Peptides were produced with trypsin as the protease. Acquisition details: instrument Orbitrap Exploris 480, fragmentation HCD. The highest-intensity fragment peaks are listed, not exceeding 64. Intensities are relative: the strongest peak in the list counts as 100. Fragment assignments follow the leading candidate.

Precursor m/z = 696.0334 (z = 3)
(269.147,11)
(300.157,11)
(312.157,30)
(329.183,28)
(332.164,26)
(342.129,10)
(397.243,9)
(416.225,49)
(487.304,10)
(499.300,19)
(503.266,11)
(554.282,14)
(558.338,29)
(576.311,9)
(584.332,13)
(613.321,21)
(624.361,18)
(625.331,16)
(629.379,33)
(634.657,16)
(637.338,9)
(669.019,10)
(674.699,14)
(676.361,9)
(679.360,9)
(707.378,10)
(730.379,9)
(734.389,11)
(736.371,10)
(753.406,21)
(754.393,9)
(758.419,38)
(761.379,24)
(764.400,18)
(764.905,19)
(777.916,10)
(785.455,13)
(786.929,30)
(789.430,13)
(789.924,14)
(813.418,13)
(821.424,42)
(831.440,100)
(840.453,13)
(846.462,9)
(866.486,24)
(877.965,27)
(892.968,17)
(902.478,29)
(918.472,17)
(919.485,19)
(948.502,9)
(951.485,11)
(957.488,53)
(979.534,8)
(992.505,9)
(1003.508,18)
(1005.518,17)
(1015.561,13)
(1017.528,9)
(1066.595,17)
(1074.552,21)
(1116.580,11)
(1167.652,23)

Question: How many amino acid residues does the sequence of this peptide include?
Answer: It contains 18 residues.

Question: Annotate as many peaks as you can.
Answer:
  332.164 b3
  487.304 y4
  584.332 y10++
  624.361 y5
  634.657 y16+++
  674.699 prec-CH4SO+++
  707.378 y12++
  736.371 y6-NH3
  753.406 y6
  764.400 y13++
  764.905 y13++ iso1
  789.430 y14-CH4SO++
  789.924 y14-CH4SO++ iso1
  821.424 y14++
  866.486 y7
  877.965 y15++
  919.485 y16-CH4SO++
  951.485 y16++
  1066.595 y9
  1167.652 y10

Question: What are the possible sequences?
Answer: LAM[Oxidation]LNNM[Oxidation]VTSLLEHQAIR
How sure: very high